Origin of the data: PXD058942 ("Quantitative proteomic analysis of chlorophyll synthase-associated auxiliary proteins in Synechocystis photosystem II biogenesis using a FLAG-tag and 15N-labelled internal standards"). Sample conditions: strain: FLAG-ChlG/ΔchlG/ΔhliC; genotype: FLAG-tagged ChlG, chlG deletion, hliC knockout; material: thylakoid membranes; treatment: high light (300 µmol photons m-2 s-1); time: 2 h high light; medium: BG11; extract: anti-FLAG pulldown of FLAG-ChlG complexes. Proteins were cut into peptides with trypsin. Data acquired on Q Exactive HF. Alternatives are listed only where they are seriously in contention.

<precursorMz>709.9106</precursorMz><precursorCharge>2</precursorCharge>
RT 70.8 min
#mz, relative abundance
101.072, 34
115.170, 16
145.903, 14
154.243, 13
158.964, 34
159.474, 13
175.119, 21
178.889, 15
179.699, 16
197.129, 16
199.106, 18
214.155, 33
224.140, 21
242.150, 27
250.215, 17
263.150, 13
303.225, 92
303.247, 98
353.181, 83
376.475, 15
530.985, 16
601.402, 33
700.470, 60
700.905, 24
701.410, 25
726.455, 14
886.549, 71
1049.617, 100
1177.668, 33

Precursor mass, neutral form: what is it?
In daltons, 1417.807, from (m/z − 1.00728) × 2.

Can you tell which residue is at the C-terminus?
R, arginine.

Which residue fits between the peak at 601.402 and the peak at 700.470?
The residue matching the gap of 99.068 is valine (V), residue mass 99.068.

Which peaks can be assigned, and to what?
y(1) +R = 175.119; y(5) = 601.402; y(6) +V = 700.470; y(7) +W = 886.549; y(8) +Y = 1049.617; y(9) +Q = 1177.668; b(2) +QL = 242.150; b(2)-H2O = 224.140; b(3)-NH3 = 353.181; a(1) = 101.072; a(2) = 214.155; prec-H2O^2+ = 700.905; prec-H2O^2+ isotope = 701.410

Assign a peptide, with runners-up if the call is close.
QLQYWVLLLSR
How sure: near certain, 99%

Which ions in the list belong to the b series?
b2.

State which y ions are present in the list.
y1, y5, y6, y7, y8 and y9.

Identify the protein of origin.
Sll1830 protein (sll1830, P73120), residues 122 to 132.